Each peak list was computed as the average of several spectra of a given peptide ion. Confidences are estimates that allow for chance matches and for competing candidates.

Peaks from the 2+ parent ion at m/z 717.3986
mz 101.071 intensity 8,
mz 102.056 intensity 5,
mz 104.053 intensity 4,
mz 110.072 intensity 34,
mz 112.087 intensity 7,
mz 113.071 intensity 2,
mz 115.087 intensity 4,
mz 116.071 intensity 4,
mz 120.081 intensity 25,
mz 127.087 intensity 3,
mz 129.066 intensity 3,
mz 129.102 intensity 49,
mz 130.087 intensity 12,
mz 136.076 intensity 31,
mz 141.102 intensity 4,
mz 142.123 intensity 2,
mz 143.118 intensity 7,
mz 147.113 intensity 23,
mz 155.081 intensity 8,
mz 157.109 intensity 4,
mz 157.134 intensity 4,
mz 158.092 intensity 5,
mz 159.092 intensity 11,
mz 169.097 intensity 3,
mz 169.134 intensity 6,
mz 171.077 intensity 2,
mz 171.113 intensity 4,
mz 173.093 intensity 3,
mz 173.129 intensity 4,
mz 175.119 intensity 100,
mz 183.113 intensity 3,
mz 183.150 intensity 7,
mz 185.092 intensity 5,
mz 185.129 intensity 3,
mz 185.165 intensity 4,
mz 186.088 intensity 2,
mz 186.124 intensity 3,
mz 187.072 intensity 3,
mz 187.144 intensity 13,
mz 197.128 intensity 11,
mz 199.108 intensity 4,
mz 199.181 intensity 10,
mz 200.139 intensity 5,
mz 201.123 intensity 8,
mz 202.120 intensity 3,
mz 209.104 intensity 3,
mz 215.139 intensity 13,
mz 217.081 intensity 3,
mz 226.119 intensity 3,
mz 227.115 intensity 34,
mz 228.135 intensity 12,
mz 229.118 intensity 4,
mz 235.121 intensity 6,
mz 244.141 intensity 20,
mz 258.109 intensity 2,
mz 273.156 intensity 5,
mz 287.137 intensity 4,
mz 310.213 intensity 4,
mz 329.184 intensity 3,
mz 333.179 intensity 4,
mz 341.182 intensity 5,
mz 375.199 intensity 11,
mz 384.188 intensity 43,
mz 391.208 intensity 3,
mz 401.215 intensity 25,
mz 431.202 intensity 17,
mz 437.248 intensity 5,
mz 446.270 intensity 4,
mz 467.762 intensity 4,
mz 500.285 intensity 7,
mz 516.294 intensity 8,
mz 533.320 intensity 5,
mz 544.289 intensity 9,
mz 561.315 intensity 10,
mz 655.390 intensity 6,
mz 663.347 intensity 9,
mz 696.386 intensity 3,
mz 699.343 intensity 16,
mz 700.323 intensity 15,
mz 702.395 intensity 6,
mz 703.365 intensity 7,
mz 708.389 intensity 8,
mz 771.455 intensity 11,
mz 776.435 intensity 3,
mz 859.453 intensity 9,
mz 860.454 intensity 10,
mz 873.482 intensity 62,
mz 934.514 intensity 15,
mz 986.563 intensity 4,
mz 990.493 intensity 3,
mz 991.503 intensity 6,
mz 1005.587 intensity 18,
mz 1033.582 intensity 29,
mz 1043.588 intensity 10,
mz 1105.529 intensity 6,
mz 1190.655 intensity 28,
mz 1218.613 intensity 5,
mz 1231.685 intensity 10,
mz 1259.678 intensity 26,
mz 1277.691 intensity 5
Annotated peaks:
ion	m/z
y1+	175.119
y7+	873.482
y3-NH3+	384.188
b2-NH3+	227.115
immonium Y	136.076
b9+	1033.582
y10+	1190.655
b11+	1259.678
y3+	401.215
immonium F	120.081
b2+	244.141
a9+	1005.587
b4-NH3+	431.202
b8+	934.514
int(VP)	197.128
b7+	771.455
y9+	1043.588
b5+	561.315
a11+	1231.685
y5+	663.347
b5-NH3+	544.289
p-H2O++	708.389
immonium R-NH3	112.087
y4+	500.285
int(GL-CO)	143.118
int(VP-CO)	169.134
y1-NH3+	158.092
y7++	437.248
a5+	533.320
immonium E	102.056
b8++	467.762
y8+	986.563
y2-NH3+	287.137
y1-H2O+	157.109
int(GL)	171.113
b3+	391.208
y6+	776.435
Likeliest peptide: SRFGLPIYVPER (very high, 99%)
PTMs: none | Share of listed intensity explained: 58% | Backbone bonds with an ion: 9 of 11 | From protein: T-protein (tyrA, P07023) | Location: 38-49 | Organism: Escherichia coli

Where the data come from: The material is from Escherichia coli. Dissociation method: HCD.